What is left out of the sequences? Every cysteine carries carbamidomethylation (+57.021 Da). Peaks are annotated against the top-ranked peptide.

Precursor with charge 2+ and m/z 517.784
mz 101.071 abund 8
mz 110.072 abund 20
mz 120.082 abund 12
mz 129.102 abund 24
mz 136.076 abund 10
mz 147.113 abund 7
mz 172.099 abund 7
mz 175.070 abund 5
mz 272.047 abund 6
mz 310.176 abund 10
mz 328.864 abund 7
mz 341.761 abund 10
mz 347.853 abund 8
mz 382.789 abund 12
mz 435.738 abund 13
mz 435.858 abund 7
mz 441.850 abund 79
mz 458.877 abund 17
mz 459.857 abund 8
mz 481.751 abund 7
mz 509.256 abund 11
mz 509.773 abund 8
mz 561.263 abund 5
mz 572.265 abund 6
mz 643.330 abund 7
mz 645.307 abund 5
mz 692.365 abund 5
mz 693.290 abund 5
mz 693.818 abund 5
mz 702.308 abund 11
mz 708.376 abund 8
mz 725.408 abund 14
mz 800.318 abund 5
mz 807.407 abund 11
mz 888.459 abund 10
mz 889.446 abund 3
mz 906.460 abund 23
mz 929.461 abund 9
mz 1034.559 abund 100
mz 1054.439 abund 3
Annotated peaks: y1 +K 147.113, y2 +Y 310.176, y5 +RPE 692.365, y6 +D 807.407, y7 +V 906.460, b6 725.408, b7 +Y 888.459, y1-H2O 129.102, y7-NH3 889.446, b6-NH3 708.376, parent 1034.559, Y immonium 136.076
Best candidate: KVDRPEYK
Posterior probability: 0.99
PTMs: none; Calculated mass: 1033.5556 Da; Explained intensity: 43%; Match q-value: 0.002; From protein: Lactoylglutathione lyase (E5676_scaffold255G006420, A0A5D3CNL5); Order not shown by the fragments: R4-E6

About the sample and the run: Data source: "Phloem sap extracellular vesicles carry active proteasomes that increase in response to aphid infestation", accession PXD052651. The sample was taken from Cucumis melo var. momordica. Recorded for this sample: material: phloem sap extracellular vesicles. The enzyme used for digestion was trypsin. Mass spectrometer used: TripleTOF 5600.